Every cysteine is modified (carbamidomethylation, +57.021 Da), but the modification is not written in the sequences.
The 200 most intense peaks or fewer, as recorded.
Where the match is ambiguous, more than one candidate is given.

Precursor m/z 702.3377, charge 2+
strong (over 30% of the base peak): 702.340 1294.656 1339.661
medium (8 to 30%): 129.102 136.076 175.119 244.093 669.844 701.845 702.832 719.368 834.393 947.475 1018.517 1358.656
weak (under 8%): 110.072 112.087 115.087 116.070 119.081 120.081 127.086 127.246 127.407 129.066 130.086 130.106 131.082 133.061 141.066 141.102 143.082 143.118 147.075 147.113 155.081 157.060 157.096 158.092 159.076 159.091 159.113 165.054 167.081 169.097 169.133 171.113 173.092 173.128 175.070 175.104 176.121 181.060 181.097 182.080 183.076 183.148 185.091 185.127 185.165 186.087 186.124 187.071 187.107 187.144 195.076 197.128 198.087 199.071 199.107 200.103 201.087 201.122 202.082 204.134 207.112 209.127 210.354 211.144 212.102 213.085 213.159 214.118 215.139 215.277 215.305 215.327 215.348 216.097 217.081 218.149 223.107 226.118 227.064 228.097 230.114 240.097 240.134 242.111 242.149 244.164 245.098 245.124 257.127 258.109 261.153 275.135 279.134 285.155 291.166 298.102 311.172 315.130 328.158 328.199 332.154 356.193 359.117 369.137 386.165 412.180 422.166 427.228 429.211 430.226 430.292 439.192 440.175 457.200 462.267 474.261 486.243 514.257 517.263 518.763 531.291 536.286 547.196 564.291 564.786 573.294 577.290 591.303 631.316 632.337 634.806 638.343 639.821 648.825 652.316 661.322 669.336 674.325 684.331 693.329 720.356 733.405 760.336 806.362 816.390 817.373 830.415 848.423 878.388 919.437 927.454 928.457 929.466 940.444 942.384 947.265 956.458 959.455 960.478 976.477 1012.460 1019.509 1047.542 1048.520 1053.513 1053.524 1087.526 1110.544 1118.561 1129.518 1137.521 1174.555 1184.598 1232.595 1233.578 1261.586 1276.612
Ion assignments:
- imm(R-NH3), 112.087
- a2, 115.087
- b2, 143.082
- y1-NH3, 158.092
- y1, 175.119
- y1+i, 176.121
- internal TGG-H2O, 198.087
- internal TGG, 216.097
- a3, 230.114
- b3-H2O, 240.097
- b3, 258.109
- internal ADQ, 315.130
- b4-NH3, 369.137
- b4, 386.165
- a5, 429.211
- b5-H2O, 439.192
- b5-NH3, 440.175
- b5, 457.200
- y4, 474.261
- y5-NH3, 514.257
- y5, 531.291
- y11-H2O^2, 564.786
- y6, 632.337
- p-H2O^2, 693.329
- p^2, 702.340
- y7, 719.368
- y8-H2O, 816.390
- y8-NH3, 817.373
- y8, 834.393
- y9-H2O, 929.466
- y9, 947.475
- y10, 1018.517
- y12, 1261.586
Top candidate: AADQALDSTGGIER
ID confidence: 0.90
Modified residues: none; Formula: C56H94N18O24; Monoisotopic mass: 1402.6688 Da; Precursor mass error: -5.7 ppm; Share of listed intensity explained: 33%; Backbone bonds with an ion: 10 of 13; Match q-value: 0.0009; Protein: Glutamine rich 2 (Qrich2, A0A140LIY9); Organism: Mus musculus; Neutral mass: 1402.661 Da; Order not fixed by the main ion series: G11-E13

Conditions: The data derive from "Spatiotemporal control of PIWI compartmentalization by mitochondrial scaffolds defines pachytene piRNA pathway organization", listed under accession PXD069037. The sample was sourced from Mus musculus. Sample details: material: testis; genotype: wild type; time: adult; extract: immunoprecipitate. Protease used: trypsin. Instrument of acquisition: Q Exactive. Multiply charged fragments may be listed at their singly charged m/z, since the data were charge-deconvoluted.